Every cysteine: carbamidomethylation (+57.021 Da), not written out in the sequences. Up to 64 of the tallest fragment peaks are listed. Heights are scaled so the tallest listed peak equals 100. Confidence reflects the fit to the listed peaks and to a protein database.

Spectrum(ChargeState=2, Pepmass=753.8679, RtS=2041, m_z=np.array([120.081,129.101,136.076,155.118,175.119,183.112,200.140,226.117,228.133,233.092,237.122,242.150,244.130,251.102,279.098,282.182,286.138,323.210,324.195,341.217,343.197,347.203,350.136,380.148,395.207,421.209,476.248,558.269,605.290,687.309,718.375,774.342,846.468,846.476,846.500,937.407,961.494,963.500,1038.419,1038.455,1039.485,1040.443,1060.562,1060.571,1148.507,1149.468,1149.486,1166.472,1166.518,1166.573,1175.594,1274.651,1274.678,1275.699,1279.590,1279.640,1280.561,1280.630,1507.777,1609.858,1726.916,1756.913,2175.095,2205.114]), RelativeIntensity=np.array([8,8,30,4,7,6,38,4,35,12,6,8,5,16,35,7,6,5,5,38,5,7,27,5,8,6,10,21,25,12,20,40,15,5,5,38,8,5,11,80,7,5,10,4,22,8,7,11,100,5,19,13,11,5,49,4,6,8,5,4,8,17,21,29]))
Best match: NLLQTYSEYYGR
Confidence in the match: 99%
Other candidates: none
Modified residues: none | Elemental formula: C68H99N17O22 | Monoisotopic mass: 1505.7151 Da | Error: +4.1 ppm | Bond coverage: 9 of 11 | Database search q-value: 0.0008 | Organism: Schistosoma haematobium | Observed mass: 1505.721 Da
Ions assigned: 136.076 [imm. Y] | 175.119 [y1] | 200.140 [a2] | 228.133 [b2] | 233.092 [int YS-H2O] | 242.150 [int LQ] | 251.102 [int YS] | 323.210 [b3-H2O] | 324.195 [b3-NH3] | 341.217 [b3] | 343.197 [int LQT] | 380.148 [int YSE] | 395.207 [y3] | 558.269 [y4] | 687.309 [y5] | 774.342 [y6] | 937.407 [y7] | 1038.455 [y8] | 1148.507 [y9-H2O] | 1149.486 [y9-NH3] | 1166.518 [y9] | 1279.590 [y10]

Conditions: The sample comes from Schistosoma haematobium. Adult/egg ES from 72 h serum-free Basch culture, tegument by freeze/thaw/vortex, SEA by urea/SDS lysis; OFFGEL fractionation (24 fractions) or in-solution trypsin digest; C18 nanoLC, TripleTOF 5600 DDA (IDA, top 20). Sample details: strain: Egyptian strain. Proteolysis: trypsin. Instrument: TripleTOF 5600.